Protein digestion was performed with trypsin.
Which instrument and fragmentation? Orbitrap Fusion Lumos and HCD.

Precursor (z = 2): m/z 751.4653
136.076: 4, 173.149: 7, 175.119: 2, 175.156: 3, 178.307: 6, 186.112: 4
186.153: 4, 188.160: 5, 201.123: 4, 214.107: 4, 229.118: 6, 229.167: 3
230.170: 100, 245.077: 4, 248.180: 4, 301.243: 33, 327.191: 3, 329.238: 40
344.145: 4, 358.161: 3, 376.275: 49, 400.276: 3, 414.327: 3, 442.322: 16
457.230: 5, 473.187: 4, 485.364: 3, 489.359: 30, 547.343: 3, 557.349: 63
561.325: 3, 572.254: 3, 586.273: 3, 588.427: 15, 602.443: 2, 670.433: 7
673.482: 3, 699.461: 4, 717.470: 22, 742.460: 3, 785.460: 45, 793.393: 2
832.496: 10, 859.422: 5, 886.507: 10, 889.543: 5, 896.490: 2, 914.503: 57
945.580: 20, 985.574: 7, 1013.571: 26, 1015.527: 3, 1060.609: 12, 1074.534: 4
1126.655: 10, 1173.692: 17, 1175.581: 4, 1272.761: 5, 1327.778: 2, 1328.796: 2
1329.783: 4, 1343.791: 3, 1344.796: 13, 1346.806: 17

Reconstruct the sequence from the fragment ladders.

Precursor (2+) at m/z 751.4653: neutral mass 1500.916 Da.

y ladder, read from the C-terminal end, beginning with water plus a proton (19.018):
y1 376.275: +357.257 = K(+229.16)
y2 489.359: +113.084 = L/I
y3 588.427: +99.068 = V
y4 717.470: +129.043 = E
y5 832.496: +115.026 = D
y6 945.580: +113.084 = L/I
y7 1060.609: +115.029 = D
y8 1173.692: +113.083 = L/I
Last y ion to whole peptide (MH+): 328.23 = V with the terminal +229.16

Starting from a proton (1.007), the b series reads from the N-terminus:
b1 329.238: +328.231 = V with the terminal +229.16
b2 442.322: +113.084 = L/I
b3 557.349: +115.027 = D
b4 670.433: +113.084 = L/I
b5 785.460: +115.027 = D
b6 914.503: +129.043 = E
b7 1013.571: +99.068 = V
b8 1126.655: +113.084 = L/I
Between the last b ion and the whole peptide (MH+ - H2O): 357.26 = K(+229.16)

The peptide matched here is [TMT6plex]-VLDLDEVIK[TMT6plex]; its mass is calculated as 1500.917 Da. Telling L from I takes more than these masses.

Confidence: 0.99
Fragment matches: 376.275 = y1, 489.359 = y2, 588.427 = y3, 717.470 = y4, 832.496 = y5, 945.580 = y6, 1060.609 = y7, 1173.692 = y8, 329.238 = b1, 442.322 = b2, 557.349 = b3, 670.433 = b4, 785.460 = b5, 914.503 = b6, 1013.571 = b7, 1126.655 = b8, 699.461 = y4-H2O, 896.490 = b6-H2O, 301.243 = a1, 414.327 = a2, 886.507 = a6, 985.574 = a7, 742.460 = p-H2O(2+), 201.123 = int. LD-CO, 229.118 = int. LD, 245.077 = int. DE, 344.145 = int. DLD, 358.161 = int. LDE, 457.230 = int. LDLD, 473.187 = int. DLDE, 230.170 = tag ion